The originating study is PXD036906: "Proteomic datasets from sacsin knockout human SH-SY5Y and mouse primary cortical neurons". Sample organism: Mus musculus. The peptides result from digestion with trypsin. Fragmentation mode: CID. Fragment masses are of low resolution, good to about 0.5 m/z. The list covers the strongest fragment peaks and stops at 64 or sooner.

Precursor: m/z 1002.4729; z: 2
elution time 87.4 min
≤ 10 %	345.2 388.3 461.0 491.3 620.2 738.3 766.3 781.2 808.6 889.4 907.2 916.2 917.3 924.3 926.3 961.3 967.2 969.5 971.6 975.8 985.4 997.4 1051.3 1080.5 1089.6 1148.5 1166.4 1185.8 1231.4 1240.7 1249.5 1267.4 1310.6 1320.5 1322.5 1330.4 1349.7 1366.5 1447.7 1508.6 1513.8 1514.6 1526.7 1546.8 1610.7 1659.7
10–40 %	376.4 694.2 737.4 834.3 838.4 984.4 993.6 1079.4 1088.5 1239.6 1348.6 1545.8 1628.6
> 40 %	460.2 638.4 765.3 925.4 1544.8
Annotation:
m/z 1544.8: y_11
m/z 460.2: b_2
m/z 925.4: y_6
m/z 638.4: y_3
m/z 765.3: b_5
m/z 993.6: parent-H2O^2
m/z 1348.6: b_10-H2O
m/z 1079.4: b_7
m/z 737.4: y_4
m/z 1088.5: y_7
m/z 838.4: y_5
m/z 1628.6: b_12
m/z 1239.6: y_8
m/z 376.4: y_1
m/z 694.2: b_4
m/z 1545.8: y_11 isotope
m/z 916.2: b_6
m/z 491.3: y_2
m/z 926.3: y_6 isotope
m/z 1513.8: b_11
m/z 461.0: b_2 isotope
m/z 1249.5: b_9-H2O
m/z 345.2: b_1
m/z 1366.5: b_10
m/z 1166.4: b_8
m/z 1148.5: b_8-H2O
m/z 1526.7: y_11-H2O
m/z 1659.7: y_12
m/z 766.3: b_5 isotope
m/z 1310.6: y_9
m/z 1080.5: b_7 isotope
m/z 1447.7: y_10
m/z 738.3: y_4 isotope
m/z 1089.6: y_7 isotope
m/z 1349.7: b_10-H2O isotope
m/z 1610.7: b_12-H2O
m/z 1267.4: b_9
m/z 1240.7: y_8 isotope
m/z 917.3: b_6 isotope
Best match: [+229.1629]-DDPHAC[+47.9847]YSTVFDK[+229.1629] (prob. 90%)
Bonds covered: 12 of 12
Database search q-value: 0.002
Source protein: Albumin (ALB, P02769)
Protein's organism: Bos taurus
Neutral mass: 2002.931 Da